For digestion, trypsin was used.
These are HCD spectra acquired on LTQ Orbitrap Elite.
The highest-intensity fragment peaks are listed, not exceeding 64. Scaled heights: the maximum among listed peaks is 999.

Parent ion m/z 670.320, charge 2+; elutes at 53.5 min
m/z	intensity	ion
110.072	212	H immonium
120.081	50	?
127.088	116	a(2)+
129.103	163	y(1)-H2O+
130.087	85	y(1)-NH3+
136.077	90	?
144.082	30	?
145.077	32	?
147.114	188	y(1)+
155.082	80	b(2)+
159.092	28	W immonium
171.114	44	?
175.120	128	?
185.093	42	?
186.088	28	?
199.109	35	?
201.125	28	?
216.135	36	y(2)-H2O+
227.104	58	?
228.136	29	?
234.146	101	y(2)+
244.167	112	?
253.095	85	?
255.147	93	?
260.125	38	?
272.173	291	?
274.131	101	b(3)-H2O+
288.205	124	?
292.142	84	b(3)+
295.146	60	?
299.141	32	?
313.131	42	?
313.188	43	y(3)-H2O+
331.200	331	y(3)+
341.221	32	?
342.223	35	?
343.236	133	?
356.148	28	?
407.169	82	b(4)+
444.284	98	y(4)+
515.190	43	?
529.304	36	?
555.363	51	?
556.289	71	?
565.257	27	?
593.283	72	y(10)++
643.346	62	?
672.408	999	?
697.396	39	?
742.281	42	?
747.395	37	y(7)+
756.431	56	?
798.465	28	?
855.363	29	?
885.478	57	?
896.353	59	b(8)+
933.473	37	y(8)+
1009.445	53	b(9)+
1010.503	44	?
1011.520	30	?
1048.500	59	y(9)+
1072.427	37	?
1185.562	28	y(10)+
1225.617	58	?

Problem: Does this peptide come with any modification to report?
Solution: No.

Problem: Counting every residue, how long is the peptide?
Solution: 12 residues.

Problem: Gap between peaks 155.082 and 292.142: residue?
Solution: Observed 137.060, residue mass 137.059, matched to histidine (H).

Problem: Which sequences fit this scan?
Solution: GPHDWSTDLPSK, near certain
Probably mixed in: IGGPEELNGEPVK (2+, m/z 669.85): 171.114 = b(2)+; 228.136 = b(3)+; 343.236 = y(3)+; 529.304 = y(5)+; 643.346 = y(6)+; 756.431 = y(7)+; 885.478 = y(8)+; 1225.617 = y(12)+